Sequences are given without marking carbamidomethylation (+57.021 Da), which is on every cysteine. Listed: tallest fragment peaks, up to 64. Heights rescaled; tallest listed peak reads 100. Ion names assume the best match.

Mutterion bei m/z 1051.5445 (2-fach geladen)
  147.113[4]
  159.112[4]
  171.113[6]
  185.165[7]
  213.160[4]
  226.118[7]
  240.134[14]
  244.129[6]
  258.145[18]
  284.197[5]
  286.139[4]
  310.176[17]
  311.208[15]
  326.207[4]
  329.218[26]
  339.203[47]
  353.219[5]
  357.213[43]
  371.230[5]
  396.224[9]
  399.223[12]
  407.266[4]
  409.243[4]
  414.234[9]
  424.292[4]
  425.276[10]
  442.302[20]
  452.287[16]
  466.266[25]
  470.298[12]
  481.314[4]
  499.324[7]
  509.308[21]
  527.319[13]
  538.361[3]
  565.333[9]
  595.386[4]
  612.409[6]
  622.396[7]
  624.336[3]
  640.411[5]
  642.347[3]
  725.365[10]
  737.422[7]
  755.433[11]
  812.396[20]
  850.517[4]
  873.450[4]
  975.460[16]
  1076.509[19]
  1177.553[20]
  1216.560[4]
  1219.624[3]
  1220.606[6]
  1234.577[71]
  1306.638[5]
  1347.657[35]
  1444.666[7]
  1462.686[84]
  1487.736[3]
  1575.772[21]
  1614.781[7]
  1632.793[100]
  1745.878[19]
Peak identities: y1 (147.113), y2 (310.176), y3 (409.243), y4 (466.266), y5 (565.333), y6 (725.365), y7 (812.396), y8 (975.460), y9 (1076.509), y10 (1177.553), y11 (1234.577), y12 (1347.657), y13 (1462.686), y14 (1575.772), y15 (1632.793), y16 (1745.878), y16²⁺ (873.450), b2 (171.113), b3 (258.145), b4 (357.213), b5 (470.298), b6 (527.319), b8 (755.433), y11-H2O (1216.560), y13-H2O (1444.666), y15-H2O (1614.781), b3-H2O (240.134), b4-H2O (339.203), b5-H2O (452.287), b6-H2O (509.308), b7-H2O (622.396), b8-H2O (737.422), a4 (329.218), a5 (442.302), a6 (499.324), int VI-CO (185.165), int VI (213.160), int GSV-H2O (226.118), int GSV (244.129), int IGI (284.197), int GID (286.139), int IGID (399.223)
Candidate peptides:
* LGSVIGIDLGTTYSCVGVYK, probability 99%
Chemical formula: C94H152N22O30S
Theoretical neutral mass: 2101.0765 Da
Precursor mass error: -1.0 ppm
Backbone bonds with an ion: 18 of 19

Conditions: Derived from Arabidopsis thaliana. Recorded for this sample: strain: Col-0; material: root; treatment: biotin 150 µM, 1 h; extract: streptavidin pull-down of biotinylated proteins. Cleaved with trypsin. MS/MS acquired on Q Exactive HF. The software merged each recognised isotope cluster into one peak at charge 1.